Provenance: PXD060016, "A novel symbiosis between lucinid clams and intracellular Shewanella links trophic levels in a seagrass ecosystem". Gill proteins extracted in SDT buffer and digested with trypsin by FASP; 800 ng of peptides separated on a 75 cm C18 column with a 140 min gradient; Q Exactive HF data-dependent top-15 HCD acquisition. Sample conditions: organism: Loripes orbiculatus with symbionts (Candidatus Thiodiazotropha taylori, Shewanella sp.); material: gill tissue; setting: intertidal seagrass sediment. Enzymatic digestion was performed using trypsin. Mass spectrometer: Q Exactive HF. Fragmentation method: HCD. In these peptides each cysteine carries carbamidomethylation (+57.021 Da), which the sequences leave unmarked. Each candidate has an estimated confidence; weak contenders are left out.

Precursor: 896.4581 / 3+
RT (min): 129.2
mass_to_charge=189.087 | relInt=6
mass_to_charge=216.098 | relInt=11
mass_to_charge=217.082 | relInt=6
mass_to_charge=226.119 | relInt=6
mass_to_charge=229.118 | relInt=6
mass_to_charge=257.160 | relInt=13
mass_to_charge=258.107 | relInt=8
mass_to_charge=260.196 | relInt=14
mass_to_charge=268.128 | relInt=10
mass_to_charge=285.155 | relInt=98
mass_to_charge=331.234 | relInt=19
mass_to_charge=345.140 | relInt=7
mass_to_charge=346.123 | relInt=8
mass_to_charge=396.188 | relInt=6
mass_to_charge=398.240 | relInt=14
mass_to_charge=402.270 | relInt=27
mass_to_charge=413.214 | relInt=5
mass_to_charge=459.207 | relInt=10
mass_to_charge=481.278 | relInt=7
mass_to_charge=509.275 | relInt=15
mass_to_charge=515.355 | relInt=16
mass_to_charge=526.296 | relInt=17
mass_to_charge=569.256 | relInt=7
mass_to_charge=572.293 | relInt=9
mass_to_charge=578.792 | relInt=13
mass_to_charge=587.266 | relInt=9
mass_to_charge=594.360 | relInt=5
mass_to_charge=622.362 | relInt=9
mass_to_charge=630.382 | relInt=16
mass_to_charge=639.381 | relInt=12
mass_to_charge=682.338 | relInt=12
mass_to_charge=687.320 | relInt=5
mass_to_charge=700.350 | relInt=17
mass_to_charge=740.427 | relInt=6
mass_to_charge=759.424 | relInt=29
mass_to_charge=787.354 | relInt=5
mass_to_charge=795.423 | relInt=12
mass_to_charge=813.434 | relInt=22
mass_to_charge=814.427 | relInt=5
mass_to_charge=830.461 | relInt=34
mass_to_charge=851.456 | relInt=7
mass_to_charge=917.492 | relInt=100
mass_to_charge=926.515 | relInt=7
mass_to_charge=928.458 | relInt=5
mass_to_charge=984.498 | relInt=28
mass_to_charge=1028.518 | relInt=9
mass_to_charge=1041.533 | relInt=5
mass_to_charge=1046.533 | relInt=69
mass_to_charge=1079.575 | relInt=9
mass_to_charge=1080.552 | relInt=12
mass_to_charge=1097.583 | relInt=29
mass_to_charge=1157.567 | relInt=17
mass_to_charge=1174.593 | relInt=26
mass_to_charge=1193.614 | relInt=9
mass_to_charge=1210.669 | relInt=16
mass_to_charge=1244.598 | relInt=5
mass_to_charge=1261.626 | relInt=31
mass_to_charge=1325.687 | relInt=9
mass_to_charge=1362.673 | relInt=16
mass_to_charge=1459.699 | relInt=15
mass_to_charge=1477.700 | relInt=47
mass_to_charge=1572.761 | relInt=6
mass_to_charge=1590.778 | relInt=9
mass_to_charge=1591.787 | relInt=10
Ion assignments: 189.087: TS internal, 216.098: SQ internal, 217.082: DT internal, 229.118: DL internal, 257.160: a3, 258.107: QE internal, 260.196: y2, 268.128: b3-NH3, 285.155: b3, 331.234: y3, 345.140: SQE internal, 346.123: TED internal, 398.240: b4, 402.270: y4, 459.207: LTED internal, 509.275: b6-NH3, 515.355: y5, 526.296: b6, 578.792: y11-H2O++, 630.382: y6, 639.381: b7, 740.427: b8, 759.424: y7, 813.434: y8-NH3, 830.461: y8, 851.456: b9-H2O, 917.492: y9, 984.498: b10, 1028.518: y10-H2O, 1046.533: y10, 1079.575: b11-H2O, 1080.552: b11-NH3, 1097.583: b11, 1157.567: y11-NH3, 1174.593: y11, 1210.669: b12, 1244.598: y12-NH3, 1261.626: y12, 1325.687: b13, 1362.673: y13, 1459.699: y14-H2O, 1477.700: y14, 1572.761: y15-H2O, 1590.778: y15, 1591.787: y15 isotope
Candidates:
1. NGIIGALTEDLIDTSQESAEDIAALK - 99%
PTMs: none
Intensity explained: 86%
Measured neutral mass: 2686.352 Da